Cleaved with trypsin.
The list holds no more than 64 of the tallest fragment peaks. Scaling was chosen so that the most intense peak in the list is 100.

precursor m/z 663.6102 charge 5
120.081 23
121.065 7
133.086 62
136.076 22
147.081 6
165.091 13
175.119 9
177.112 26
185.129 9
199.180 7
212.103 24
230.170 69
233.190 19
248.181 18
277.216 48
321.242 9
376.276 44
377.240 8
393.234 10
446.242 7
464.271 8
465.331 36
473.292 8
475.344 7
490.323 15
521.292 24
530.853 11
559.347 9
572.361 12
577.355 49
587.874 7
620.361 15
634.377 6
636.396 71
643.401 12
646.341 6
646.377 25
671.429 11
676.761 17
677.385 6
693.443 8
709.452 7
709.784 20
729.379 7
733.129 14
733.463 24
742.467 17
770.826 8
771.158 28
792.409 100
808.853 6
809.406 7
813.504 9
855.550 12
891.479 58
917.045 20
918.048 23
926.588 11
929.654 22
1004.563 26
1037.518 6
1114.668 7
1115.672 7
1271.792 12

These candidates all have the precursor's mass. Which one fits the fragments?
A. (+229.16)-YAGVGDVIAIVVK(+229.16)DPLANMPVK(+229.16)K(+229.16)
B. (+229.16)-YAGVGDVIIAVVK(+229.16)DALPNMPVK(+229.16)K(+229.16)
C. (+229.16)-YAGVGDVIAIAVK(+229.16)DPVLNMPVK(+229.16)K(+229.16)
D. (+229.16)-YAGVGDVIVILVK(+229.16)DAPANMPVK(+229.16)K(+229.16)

B

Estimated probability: 0.98
Fragment matches: 792.409 (b6), 636.396 (y7²⁺), 230.170 (cleaved tag), 891.479 (b7), 376.276 (y1), 465.331 (y4²⁺), 1004.563 (b8), 521.292 (b3), 733.463 (y14³⁺ M+1), 212.103 (internal PN), 136.076 (immonium Y), 929.654 (y4), 620.361 (b4), 733.129 (y14³⁺), 572.361 (internal VK(+229.16)D), 1271.792 (y7), 643.401 (y11³⁺), 671.429 (internal VVK(+229.16)D), 530.853 (y5²⁺), 393.234 (b1), 185.129 (internal IA), 464.271 (b2), 770.826 (y15³⁺), 473.292 (internal K(+229.16)D), 709.452 (y13³⁺), 587.874 (y6²⁺), 677.385 (b5)